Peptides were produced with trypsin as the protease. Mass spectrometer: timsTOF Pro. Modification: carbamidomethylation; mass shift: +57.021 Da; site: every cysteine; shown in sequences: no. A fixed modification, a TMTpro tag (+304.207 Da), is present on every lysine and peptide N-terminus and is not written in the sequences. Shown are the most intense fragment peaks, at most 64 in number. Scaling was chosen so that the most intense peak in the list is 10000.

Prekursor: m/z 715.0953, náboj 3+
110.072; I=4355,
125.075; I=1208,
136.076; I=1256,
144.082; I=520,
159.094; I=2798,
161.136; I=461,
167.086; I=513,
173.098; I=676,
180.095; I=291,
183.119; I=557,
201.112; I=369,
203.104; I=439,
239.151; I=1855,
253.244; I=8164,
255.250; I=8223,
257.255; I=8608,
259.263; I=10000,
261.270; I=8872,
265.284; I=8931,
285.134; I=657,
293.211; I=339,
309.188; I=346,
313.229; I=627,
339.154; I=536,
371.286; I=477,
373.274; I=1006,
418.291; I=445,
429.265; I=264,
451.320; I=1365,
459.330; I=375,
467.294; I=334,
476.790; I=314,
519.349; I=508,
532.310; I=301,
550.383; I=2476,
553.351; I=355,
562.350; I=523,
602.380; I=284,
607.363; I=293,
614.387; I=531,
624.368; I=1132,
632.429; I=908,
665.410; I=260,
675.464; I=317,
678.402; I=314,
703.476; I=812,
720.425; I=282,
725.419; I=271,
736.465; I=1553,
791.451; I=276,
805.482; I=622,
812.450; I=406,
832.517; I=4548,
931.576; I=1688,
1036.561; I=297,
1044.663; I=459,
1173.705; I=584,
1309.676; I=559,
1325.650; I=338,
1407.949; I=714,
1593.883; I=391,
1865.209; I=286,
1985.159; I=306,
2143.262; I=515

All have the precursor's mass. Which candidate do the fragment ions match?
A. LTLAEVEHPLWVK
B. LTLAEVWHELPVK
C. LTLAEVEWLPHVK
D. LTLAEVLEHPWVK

It's D: LTLAEVLEHPWVK. Ion matches (b and y): 10 for A, 9 for B, 9 for C and 12 for D.

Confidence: very strong, 99%
Assigned peaks:
451.320 y1 +K
550.383 y2 +V
736.465 y3 +W
418.291 b1 +L
519.349 b2 +T
632.429 b3 +L
703.476 b4 +A
832.517 b5 +E
931.576 b6 +V
1044.663 b7 +L
1173.705 b8 +E
1593.883 b11 +HPW
2143.262 parent
110.072 immonium H
159.094 immonium W